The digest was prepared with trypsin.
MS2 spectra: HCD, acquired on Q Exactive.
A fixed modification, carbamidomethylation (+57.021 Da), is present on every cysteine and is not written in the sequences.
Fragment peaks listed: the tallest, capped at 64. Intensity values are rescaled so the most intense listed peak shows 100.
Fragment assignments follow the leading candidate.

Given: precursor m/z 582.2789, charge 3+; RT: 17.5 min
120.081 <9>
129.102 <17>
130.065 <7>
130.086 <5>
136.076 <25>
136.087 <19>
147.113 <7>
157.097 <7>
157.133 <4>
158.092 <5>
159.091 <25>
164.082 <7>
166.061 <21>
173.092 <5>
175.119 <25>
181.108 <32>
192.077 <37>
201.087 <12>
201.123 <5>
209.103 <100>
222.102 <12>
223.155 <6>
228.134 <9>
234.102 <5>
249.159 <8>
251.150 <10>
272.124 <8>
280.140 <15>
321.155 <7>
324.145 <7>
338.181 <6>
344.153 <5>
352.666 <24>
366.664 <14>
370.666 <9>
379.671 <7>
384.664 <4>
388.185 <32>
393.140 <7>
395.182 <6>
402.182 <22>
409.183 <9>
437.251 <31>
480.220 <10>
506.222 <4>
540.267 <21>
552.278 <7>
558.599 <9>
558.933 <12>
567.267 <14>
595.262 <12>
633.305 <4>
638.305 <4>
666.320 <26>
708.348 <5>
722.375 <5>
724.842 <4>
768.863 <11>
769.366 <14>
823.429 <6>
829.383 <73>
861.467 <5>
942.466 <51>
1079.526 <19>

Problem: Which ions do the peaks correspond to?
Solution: 175.119 y1, 338.181 y2, 437.251 y3, 552.278 y4, 666.320 y5, 829.383 y6, 942.466 y7, 633.305 y9 2+, 768.863 y12 2+, 558.599 y13 3+, 209.103 b2, 280.140 b3, 409.183 b4, 480.220 b5, 402.182 b7 2+, 158.092 y1-NH3, 321.155 y2-NH3, 181.108 a2, 173.092 internal-AE-CO, 201.087 internal-AE, 223.155 internal-HL-CO, 251.150 internal-HL, 272.124 internal-AEA, 324.145 internal-WH, 393.140 internal-YND, 395.182 internal-AWH, 506.222 internal-LYND, 136.076 imm. Y, 159.091 imm. W, 558.933 y13 3+ iso1, 769.366 y12 2+ iso1

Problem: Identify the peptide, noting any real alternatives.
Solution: AHAEAWHLYNDVYR [very high]